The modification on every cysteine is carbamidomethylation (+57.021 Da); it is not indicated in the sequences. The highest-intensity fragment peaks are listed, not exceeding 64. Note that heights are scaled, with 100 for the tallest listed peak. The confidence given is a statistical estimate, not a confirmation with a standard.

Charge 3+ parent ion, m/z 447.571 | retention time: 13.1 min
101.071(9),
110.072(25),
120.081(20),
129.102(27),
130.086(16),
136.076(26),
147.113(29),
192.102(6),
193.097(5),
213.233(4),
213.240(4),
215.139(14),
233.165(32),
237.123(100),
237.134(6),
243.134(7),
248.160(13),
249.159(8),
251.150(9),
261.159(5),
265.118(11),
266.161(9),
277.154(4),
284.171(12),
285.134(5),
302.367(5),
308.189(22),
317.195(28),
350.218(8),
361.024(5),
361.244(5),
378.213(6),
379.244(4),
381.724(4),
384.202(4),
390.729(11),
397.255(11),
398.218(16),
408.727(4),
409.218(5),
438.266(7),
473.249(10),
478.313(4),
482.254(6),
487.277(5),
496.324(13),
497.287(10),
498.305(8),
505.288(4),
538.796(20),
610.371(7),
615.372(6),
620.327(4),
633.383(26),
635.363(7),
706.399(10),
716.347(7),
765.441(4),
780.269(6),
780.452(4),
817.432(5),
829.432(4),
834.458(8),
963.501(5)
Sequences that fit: {"TYLEQAHHLTK": "99%"}
Chemical formula: C60H93N17O18; Cleavages seen: 10 of 10; Neutral mass: 1339.691 Da
Fragment assignments: 101.071 is immonium Q, 110.072 is immonium H, 129.102 is y1-H2O, 130.086 is y1-NH3, 136.076 is immonium Y, 147.113 is y1, 215.139 is int LT, 237.123 is a2, 243.134 is int LE, 248.160 is y2, 249.159 is int YL-CO, 251.150 is int HL, 265.118 is b2, 277.154 is int YL, 361.244 is y3, 408.727 is y7-H2O^2, 409.218 is y7-NH3^2, 473.249 is y8-H2O^2, 482.254 is y8^2, 498.305 is y4, 538.796 is y9^2, 620.327 is y10^2, 635.363 is y5, 706.399 is y6, 817.432 is y7-NH3, 834.458 is y7, 963.501 is y8
Apparently also in the isolation window: LFHVIHK, 2+, precursor 447.27. Ions: 261.159 is b2, 284.171 is y2, 397.255 is y3, 398.218 is b3, 496.324 is y4, 497.287 is b4, 610.371 is b5, 633.383 is y5, 780.452 is y6

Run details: The material is from Legionella pneumophila. The proteins underwent trypsin digestion. Spectra were recorded on Q Exactive using HCD fragmentation.